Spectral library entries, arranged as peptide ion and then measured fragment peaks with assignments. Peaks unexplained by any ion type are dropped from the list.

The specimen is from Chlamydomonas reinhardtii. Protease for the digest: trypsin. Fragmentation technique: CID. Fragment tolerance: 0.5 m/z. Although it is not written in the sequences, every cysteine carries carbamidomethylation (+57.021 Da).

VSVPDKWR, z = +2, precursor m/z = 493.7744
m=187.17;h=3 [b2]
m=268.17;h=14 [b3-H2O]
m=351.31;h=35 [y5++]
m=361.28;h=3 [y2]
m=400.91;h=31 [y6++]
m=444.43;h=16 [y7++]
m=484.72;h=25 [precursor-H2O++]
m=489.38;h=3 [y3]
m=604.26;h=4 [y4]
m=701.39;h=100 [y5]
m=702.34;h=36 [y5 isotope]
m=800.43;h=6 [y6]
m=801.39;h=3 [y6 isotope]
m=887.46;h=3 [y7]
Posterior probability: 99%

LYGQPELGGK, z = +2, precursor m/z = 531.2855
m=249.23;h=31 [a2]
m=277.23;h=22 [b2]
m=334.32;h=6 [b3]
m=434.30;h=5 [a4]
m=462.27;h=23 [b4]
m=463.26;h=8 [b4 isotope]
m=474.67;h=10 [y9++]
m=503.41;h=6 [y5]
m=522.13;h=33 [precursor-H2O++]
m=600.37;h=70 [y6]
m=601.38;h=18 [y6 isotope]
m=688.50;h=54 [b6]
m=689.44;h=5 [b6 isotope]
m=728.37;h=5 [y7]
m=768.48;h=7 [y8-NH3]
m=785.38;h=100 [y8]
m=786.40;h=40 [y8 isotope]
m=948.47;h=6 [y9]
Posterior probability: 99%